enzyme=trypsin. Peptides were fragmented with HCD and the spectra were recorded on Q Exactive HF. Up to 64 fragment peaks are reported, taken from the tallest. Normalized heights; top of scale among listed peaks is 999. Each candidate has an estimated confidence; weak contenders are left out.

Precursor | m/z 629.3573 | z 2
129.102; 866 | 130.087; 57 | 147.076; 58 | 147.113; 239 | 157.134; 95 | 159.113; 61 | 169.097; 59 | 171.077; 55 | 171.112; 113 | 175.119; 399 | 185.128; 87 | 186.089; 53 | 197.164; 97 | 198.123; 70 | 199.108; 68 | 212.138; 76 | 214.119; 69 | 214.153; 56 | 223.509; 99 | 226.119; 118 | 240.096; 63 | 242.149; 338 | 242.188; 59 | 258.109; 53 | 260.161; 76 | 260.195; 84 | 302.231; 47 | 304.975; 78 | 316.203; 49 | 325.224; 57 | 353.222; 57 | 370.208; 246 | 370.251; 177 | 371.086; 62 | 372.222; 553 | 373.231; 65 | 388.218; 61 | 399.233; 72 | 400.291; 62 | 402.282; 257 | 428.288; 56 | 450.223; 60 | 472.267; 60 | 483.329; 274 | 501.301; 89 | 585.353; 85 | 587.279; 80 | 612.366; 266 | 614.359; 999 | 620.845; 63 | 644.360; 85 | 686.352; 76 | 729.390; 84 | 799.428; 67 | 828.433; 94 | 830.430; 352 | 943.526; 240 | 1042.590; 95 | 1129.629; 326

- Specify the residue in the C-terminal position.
  Arginine, written R.

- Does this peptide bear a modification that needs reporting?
  No, there is none to report.

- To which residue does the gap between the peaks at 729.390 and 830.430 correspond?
  They sit 101.040 apart, and that matches threonine (T) (residue mass 101.048).

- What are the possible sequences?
  * KSVLTDPDKVR - firm

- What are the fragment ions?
  y1 = 175.119, b2-H2O = 198.123, b2-NH3 = 199.108, a4 = 400.291, y3 = 402.282, b4 = 428.288, y8 2+ = 472.267, y5 = 614.359, prec-NH3 2+ = 620.845, b6 = 644.360, y6 = 729.390, y7 = 830.430, y8 = 943.526, y9 = 1042.590, y10 = 1129.629
Likely co-fragmented peptide: IANC[Carbamidomethyl]IVHSTDK, 2+, precursor 629.31. Ions: y1 = 147.113, b2 = 185.128, y4 = 450.223, y5 = 587.279, y6 = 686.352, y7 = 799.428